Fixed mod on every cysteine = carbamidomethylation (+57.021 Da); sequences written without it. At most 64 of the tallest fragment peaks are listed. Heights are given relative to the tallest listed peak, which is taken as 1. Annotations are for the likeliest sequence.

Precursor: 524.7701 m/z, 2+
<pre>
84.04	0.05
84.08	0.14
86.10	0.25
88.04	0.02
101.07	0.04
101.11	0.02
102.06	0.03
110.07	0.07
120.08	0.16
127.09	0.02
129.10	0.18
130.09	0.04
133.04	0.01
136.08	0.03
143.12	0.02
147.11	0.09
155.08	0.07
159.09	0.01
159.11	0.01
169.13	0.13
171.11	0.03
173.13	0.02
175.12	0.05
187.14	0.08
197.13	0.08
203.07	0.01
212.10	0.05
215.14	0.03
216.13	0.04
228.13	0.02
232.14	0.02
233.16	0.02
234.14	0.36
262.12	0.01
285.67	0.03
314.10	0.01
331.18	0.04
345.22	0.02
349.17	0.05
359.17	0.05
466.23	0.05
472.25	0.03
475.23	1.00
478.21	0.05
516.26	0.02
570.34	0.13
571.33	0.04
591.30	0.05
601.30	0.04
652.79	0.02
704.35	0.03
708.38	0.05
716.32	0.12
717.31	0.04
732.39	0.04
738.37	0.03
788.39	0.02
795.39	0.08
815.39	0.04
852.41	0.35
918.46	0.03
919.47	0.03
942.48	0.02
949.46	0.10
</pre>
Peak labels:
147.11	y1
234.14	y2
349.17	y3
478.21	y4
591.30	y5
738.37	y6
795.39	y7
852.41	y8
949.46	y9
475.23	y9²⁺
197.13	b2
815.39	b8
129.10	y1-H2O
130.09	y1-NH3
216.13	y2-H2O
466.23	y9-H2O²⁺
169.13	a2
516.26	parent-NH3²⁺
127.09	int. PG-CO
155.08	int. PG
203.07	int. DS
212.10	int. PGG
262.12	int. GGF
359.17	int. PGGF
472.25	int. PGGFI
601.30	int. PGGFIE
84.04	immonium E-H2O
84.08	immonium K-NH3
86.10	immonium L/I
88.04	immonium D
101.11	immonium K
102.06	immonium E
120.08	immonium F
Top candidate: VPGGFIEDSK (confidence 99%)
Chemical formula: C47H73N11O16 | Calculated monoisotopic mass: 1047.5237 Da | Intensity explained: 77% | Bond coverage: 9 of 9 | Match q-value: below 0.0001

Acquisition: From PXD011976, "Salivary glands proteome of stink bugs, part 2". Sample organism: Nezara viridula. Experimental condition: material: salivary glands; sex and stage: mature female; extract: soluble protein extract, trypsin digest. Peptides were produced with trypsin as the protease. Which instrument? Q Exactive Plus.